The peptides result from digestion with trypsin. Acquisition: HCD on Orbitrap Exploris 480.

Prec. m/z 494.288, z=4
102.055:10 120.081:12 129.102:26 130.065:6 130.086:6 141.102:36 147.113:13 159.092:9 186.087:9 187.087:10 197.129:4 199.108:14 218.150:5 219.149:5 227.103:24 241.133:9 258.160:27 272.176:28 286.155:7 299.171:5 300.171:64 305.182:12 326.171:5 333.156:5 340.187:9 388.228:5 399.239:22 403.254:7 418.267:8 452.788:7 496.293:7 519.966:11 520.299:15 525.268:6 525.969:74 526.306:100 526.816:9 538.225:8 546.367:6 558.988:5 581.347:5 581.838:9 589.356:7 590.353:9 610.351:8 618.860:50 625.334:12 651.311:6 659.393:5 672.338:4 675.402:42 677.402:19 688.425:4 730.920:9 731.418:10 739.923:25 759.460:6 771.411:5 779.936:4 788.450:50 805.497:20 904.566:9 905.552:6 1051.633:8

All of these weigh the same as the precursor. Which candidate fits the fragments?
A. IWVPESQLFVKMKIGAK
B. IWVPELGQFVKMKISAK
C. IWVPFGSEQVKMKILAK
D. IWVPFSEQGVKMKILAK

(B)

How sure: very strong
Annotation:
* 526.306 = y14+++ isotope
* 525.969 = y14+++
* 300.171 = b2
* 618.860 = y11++
* 788.450 = y14++
* 675.402 = y12++
* 272.176 = a2
* 258.160 = internal WV-CO
* 129.102 = y1-H2O
* 739.923 = y13++
* 227.103 = internal PE
* 399.239 = b3
* 805.497 = y7
* 677.402 = y6
* 199.108 = internal PE-CO
* 147.113 = y1
* 305.182 = y3
* 625.334 = b5
* 120.081 = immonium F
* 102.055 = immonium E
* 731.418 = y13-NH3++
* 590.353 = y10++
* 904.566 = y8
* 186.087 = internal GQ
* 340.187 = internal PEL
* 159.092 = immonium W
* 730.920 = y13-H2O++
* 581.838 = y10-NH3++
* 1051.633 = y9
* 418.267 = y4
* 610.351 = y11-NH3++
* 452.788 = y8++
* 286.155 = internal WV
* 496.293 = b4
* 403.254 = y7++
* 130.086 = y1-NH3
* 525.268 = internal PELGQ
* 326.171 = internal VPE
* 581.347 = y10-H2O++
* 333.156 = internal GQF
* 218.150 = y2
* 299.171 = internal LGQ
* 659.393 = y6-H2O
* 558.988 = y15+++
* 672.338 = internal PELGQF
* 197.129 = internal VP
* 779.936 = y14-NH3++